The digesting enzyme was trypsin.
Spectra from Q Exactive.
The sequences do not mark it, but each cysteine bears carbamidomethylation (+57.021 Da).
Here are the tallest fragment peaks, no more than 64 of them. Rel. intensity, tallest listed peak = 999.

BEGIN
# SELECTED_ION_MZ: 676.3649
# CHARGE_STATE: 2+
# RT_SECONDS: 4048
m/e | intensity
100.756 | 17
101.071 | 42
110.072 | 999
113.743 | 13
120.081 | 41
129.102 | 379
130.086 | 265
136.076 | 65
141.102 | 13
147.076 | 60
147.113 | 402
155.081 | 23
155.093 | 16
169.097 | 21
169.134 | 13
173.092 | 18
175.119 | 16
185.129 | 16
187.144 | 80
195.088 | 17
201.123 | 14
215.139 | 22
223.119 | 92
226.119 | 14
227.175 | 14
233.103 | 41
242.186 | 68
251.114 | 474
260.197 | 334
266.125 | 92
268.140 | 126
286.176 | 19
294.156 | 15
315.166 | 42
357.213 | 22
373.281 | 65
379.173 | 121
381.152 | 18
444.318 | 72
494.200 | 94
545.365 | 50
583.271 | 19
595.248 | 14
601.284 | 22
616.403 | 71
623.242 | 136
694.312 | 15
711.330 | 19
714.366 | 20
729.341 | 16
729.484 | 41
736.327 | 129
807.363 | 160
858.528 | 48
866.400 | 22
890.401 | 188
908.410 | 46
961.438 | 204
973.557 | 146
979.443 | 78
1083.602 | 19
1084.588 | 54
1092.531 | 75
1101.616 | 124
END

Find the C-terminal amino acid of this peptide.
It is lysine (K).

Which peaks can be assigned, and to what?
y1 at 147.11 | y2 at 260.20 | y3 at 373.28 | y4 at 444.32 | y5 at 545.37 | y6 at 616.40 | y7 at 729.48 | y8 at 858.53 | y9 at 973.56 | y10 at 1101.62 | b2 at 251.11 | b3 at 379.17 | b4 at 494.20 | b5 at 623.24 | b6 at 736.33 | b7 at 807.36 | b8 at 908.41 | b9 at 979.44 | b10 at 1092.53 | y1-H2O at 129.10 | y1-NH3 at 130.09 | y2-H2O at 242.19 | y10-H2O at 1083.60 | y10-NH3 at 1084.59 | b2-H2O at 233.10 | b8-H2O at 890.40 | b9-H2O at 961.44 | a2 at 223.12 | a5 at 595.25 | int(AT-H2O) at 155.08 | int(AT) at 173.09 | int(LA) at 185.13 | int(IL) at 227.18 | int(HQ) at 266.13 | int(LAT) at 286.18 | int(LATA) at 357.21 | int(HQD) at 381.15 | immonium Q at 101.07 | immonium H at 110.07

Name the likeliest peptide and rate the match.
[Acetyl]-AHQDELATAILK [almost certain, 99%]

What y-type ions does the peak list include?
y1, y2, y3, y4, y5, y6, y7, y8, y9 and y10.

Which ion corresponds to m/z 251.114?
At m/z 251.114 the ion is b2, which denotes the first 2 residues (AH), charge 1+.